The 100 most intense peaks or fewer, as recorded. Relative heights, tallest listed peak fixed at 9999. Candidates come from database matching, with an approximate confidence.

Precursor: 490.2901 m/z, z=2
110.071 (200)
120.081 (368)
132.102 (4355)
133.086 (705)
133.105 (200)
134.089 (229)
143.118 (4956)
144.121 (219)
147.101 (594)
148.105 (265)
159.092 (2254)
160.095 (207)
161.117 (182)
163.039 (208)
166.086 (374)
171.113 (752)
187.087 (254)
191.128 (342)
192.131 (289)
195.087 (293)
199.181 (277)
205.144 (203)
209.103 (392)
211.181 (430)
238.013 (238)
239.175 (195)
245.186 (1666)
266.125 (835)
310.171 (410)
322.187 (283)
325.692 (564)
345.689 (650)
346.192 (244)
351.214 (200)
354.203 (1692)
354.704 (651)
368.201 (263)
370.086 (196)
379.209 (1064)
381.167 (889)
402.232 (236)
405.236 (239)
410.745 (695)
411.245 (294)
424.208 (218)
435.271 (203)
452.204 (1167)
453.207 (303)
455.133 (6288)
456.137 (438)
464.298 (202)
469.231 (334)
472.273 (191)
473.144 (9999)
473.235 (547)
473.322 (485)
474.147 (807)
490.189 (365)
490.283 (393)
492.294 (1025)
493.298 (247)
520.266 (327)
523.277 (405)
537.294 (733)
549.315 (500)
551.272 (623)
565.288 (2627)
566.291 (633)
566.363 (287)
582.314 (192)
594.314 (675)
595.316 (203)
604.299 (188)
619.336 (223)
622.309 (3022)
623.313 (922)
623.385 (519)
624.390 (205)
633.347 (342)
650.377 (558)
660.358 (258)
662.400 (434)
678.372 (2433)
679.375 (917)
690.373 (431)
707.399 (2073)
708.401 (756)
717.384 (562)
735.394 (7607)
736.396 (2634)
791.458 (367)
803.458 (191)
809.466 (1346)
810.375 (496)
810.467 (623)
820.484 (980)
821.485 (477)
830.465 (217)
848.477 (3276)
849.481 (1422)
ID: GLWGHALLL - confident
Mods: none | Molecular formula: C48H74N12O10 | Bonds covered: 7 of 8 | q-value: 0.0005 | Source protein: Protein transport protein Sec16A (SEC16A, O15027) | Protein's organism: Homo sapiens | Precursor neutral mass: 978.566 Da | Order not fixed by the main ion series: G1-L2
Matched peaks: 110.071 -> imm. H, 132.102 -> y1, 133.105 -> y1 13C, 143.118 -> a2, 144.121 -> a2 13C, 159.092 -> imm. W, 160.095 -> imm. W 13C, 171.113 -> b2, 245.186 -> y2, 266.125 -> int. GHA, 322.187 -> int. HAL, 368.201 -> b7++, 379.209 -> int. GHAL, 381.167 -> int. WGH, 405.236 -> y7++, 435.271 -> int. HALL, 452.204 -> int. WGHA, 453.207 -> int. WGHA 13C, 523.277 -> a5, 551.272 -> b5, 566.363 -> y5, 594.314 -> a6, 595.316 -> a6 13C, 604.299 -> b6-H2O, 622.309 -> b6, 623.313 -> b6 13C, 623.385 -> y6, 624.390 -> y6 13C, 707.399 -> a7, 708.401 -> a7 13C, 717.384 -> b7-H2O, 735.394 -> b7, 736.396 -> b7 13C, 809.466 -> y7, 810.467 -> y7 13C, 820.484 -> a8, 821.485 -> a8 13C, 830.465 -> b8-H2O, 848.477 -> b8, 849.481 -> b8 13C

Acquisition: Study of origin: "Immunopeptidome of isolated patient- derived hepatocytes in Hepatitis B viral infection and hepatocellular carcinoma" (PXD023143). Species sampled: Homo sapiens. The study maps HLA class I peptides presented by primary hepatocytes isolated from liver tissue of patients with HBV infection and/or hepatocellular carcinoma, to find HBV-derived and tumour-associated antigen peptides for immunotherapy. Hepatocytes from tumour-free and tumour tissues were isolated without perfusion, HLA-I complexes were immunoprecipitated, and the eluted peptides were identified by LC-MS/MS. Recorded for this sample: extract: HLA-I bound peptides (immunoprecipitation). There was no protease digestion in this experiment. Instrument = Orbitrap Fusion Lumos; fragmentation = HCD.